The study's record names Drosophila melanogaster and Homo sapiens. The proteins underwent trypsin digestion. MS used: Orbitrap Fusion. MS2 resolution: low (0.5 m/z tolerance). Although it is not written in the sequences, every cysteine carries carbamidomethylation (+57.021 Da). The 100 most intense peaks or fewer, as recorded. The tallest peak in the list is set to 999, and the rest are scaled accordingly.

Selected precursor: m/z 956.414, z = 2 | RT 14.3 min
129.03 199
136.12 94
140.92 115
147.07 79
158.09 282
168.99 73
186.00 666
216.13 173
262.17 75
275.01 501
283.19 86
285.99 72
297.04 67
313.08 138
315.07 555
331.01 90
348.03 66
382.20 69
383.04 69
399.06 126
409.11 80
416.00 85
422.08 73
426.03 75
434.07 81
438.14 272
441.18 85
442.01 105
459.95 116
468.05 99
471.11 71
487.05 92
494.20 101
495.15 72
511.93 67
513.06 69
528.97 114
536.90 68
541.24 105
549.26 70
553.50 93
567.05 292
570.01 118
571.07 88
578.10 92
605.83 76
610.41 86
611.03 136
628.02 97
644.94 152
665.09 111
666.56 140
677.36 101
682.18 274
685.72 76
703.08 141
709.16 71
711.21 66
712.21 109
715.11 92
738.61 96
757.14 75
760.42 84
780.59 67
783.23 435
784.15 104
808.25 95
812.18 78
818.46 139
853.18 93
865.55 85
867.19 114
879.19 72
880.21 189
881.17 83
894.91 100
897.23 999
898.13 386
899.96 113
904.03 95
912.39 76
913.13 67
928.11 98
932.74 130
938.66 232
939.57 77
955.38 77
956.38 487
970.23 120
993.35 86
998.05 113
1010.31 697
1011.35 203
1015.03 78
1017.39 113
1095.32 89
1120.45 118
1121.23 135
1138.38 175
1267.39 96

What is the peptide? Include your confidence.
1. NAETNDEQINTDEYGAK (high, 99%)

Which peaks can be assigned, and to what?
- 147.07: y1
- 168.99: b2-NH3
- 186.00: b2
- 275.01: y3
- 297.04: b3-H2O
- 315.07: b3
- 399.06: b4-NH3
- 416.00: b4
- 438.14: y4
- 511.93: b5-H2O
- 513.06: b5-NH3
- 549.26: y5-H2O
- 567.05: y5
- 628.02: b6-NH3
- 665.09: y6-NH3
- 682.18: y6
- 757.14: b7-NH3
- 783.23: y7
- 784.15: y7 isotope
- 879.19: y8-H2O
- 880.21: y8-NH3
- 881.17: y8-NH3 isotope
- 897.23: y8
- 898.13: y8 isotope
- 993.35: y9-NH3
- 1010.31: y9
- 1011.35: y9 isotope
- 1138.38: y10
- 1267.39: y11

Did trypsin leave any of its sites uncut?
None present.

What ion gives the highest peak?
At m/z 897.23 the ion is y8, which denotes the last 8 residues (NTDEYGAK), charge 1+.

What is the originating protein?
General transcription and DNA repair factor IIH helicase/translocase subunit XPB (hay, Q02870, Drosophila melanogaster), residues 53 to 69.